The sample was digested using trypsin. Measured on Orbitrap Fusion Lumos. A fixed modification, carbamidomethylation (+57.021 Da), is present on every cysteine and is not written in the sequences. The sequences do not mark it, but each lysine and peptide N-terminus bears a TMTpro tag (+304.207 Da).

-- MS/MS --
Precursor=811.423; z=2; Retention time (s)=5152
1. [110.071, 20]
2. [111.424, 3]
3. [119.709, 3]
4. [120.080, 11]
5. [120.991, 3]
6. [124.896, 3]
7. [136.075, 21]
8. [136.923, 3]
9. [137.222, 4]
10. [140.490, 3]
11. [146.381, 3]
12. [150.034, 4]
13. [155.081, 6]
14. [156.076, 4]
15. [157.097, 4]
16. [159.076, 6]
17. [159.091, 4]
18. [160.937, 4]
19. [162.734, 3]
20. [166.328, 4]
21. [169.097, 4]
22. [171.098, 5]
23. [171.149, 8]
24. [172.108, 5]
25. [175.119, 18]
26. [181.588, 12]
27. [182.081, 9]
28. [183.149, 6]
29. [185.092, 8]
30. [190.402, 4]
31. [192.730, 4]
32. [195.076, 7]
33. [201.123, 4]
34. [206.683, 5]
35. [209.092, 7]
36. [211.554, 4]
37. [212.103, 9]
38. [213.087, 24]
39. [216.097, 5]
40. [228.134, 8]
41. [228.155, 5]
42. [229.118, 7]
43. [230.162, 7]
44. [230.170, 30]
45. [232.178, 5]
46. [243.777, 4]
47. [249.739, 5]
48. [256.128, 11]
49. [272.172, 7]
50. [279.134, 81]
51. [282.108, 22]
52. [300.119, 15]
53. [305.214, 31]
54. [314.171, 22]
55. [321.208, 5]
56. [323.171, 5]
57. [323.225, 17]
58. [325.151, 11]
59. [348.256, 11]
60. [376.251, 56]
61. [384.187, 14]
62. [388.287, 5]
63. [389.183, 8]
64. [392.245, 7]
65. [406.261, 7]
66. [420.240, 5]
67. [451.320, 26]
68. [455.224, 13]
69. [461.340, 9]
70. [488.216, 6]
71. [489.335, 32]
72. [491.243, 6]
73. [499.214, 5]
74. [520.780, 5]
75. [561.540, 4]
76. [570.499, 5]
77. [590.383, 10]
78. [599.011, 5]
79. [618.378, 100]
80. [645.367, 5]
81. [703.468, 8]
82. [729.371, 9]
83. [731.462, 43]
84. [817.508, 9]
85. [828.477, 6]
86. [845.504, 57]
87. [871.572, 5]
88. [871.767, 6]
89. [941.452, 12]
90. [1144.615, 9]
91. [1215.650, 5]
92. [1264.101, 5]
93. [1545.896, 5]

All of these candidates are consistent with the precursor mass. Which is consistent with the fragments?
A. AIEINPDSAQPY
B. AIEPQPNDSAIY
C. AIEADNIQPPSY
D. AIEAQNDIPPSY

AIEINPDSAQPY, option A. Tally of matched b and y ions: 9 for A, 4 for B, 4 for C and 4 for D.

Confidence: confident
Assigned peaks: {"136.075": "imm Y", "159.076": "internal-SA", "182.081": "y1", "185.092": "internal-PD-CO", "212.103": "internal-NP", "213.087": "internal-PD", "228.134": "internal-IN", "279.134": "y2", "282.108": "internal-PDS-H2O", "300.119": "internal-PDS", "305.214": "cleaved tag", "348.256": "a1", "376.251": "b1", "384.187": "internal-SAQP", "389.183": "y3-H2O", "461.340": "a2", "489.335": "b2", "499.214": "internal-PDSAQ", "590.383": "a3", "618.378": "b3", "703.468": "a4", "731.462": "b4", "817.508": "a5", "828.477": "b5-NH3", "845.504": "b5", "1144.615": "b8", "1215.650": "b9"}